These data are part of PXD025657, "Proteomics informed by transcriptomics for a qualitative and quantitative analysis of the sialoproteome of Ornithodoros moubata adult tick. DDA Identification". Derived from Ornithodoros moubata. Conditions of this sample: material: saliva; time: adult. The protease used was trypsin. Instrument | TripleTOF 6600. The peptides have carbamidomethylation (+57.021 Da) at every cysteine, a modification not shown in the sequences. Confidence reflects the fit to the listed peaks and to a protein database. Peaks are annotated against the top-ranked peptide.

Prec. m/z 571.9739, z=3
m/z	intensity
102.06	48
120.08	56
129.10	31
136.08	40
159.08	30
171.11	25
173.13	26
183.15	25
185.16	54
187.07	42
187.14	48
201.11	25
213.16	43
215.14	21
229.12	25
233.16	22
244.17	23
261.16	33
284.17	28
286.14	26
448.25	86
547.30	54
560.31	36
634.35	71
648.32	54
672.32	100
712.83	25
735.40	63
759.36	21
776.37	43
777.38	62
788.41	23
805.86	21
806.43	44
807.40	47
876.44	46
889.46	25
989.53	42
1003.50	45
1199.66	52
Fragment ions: imm F = 120.08, y(1)-18 = 129.10, a(2) = 159.08, b(2) = 187.07, y(2) = 244.17, b(3) = 286.14, y(4) = 448.25, y(7)-18 = 759.36, y(7) = 777.38, y(8) = 876.44, y(9) = 989.53, y(11) = 1199.66
Putative IDs:
1) DAVTQPLLVEAEGFPK | almost certain
Mods: none
Intensity explained: 32%
From protein: TEP1-F (Q8IT76)
Position in protein: 951-966
Taxon: Ornithodoros moubata
Measured neutral mass: 1712.900 Da